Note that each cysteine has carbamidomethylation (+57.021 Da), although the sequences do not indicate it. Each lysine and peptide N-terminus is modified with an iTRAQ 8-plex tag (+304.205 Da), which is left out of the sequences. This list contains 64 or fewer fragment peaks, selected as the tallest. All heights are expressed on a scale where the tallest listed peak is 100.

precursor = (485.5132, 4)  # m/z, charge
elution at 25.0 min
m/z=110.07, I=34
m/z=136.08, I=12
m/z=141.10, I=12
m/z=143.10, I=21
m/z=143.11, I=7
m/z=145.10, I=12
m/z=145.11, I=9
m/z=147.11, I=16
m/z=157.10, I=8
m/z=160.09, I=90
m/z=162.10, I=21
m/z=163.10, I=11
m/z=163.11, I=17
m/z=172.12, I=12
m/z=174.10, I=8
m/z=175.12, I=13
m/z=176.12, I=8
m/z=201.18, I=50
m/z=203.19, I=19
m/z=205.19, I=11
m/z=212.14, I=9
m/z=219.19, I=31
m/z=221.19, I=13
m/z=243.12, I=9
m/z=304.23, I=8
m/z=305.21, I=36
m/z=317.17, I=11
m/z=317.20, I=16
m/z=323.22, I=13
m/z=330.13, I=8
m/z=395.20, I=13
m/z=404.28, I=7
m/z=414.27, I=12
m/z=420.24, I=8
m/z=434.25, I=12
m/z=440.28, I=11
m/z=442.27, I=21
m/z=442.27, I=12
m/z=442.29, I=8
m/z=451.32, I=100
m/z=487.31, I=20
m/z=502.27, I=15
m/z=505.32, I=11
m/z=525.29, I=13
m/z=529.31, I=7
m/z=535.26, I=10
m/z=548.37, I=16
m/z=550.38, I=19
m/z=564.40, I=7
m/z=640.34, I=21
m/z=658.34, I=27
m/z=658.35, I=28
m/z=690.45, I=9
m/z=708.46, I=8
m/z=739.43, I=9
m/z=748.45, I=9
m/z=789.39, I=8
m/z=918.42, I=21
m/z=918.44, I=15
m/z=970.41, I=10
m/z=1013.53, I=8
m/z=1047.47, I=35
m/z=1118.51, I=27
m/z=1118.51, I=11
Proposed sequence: HSEMEEAIGTVK
P(correct): 0.99
Other contenders: none in contention
Modified residues: only the fixed ones; Elemental formula: C69[13C]14H139N21[15N]2O27S; Calculated monoisotopic mass: 1938.0342 Da; Mass error: -5.4 ppm; Intensity explained: 35%; From protein: Serine/threonine-protein kinase MRCK beta (Cdc42bpb, Q7TT50); Organism: Mus musculus
Peak assignments:
m/z 110.07: immonium H
m/z 305.21: cleaved tag
m/z 330.13: EEA internal
m/z 395.20: b4++
m/z 414.27: a1+
m/z 442.27: b1+
m/z 451.32: y1+
m/z 529.31: b2+
m/z 550.38: y2+
m/z 640.34: b3-H2O+
m/z 658.34: b3+
m/z 690.45: y4-H2O+
m/z 708.46: y4+
m/z 789.39: b4+
m/z 918.42: b5+
m/z 1047.47: b6+
m/z 1118.51: b7+

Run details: Species of origin: Mus musculus. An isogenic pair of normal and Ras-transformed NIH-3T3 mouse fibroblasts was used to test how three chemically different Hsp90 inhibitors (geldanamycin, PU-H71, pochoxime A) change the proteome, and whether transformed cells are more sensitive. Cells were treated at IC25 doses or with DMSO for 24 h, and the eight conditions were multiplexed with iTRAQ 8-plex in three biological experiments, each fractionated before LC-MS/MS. Experimental condition: material: cultured fibroblast cells; time: 24 h treatment; medium: DMEM with 10% fetal bovine serum; mixed in run: normal NIH-3T3 and Ras-transformed NIH-3T3 cells treated with vehicle (DMSO), geldanamycin, PU-H71 or pochoxime A. The digest was prepared with trypsin. Which instrument? TripleTOF 5600.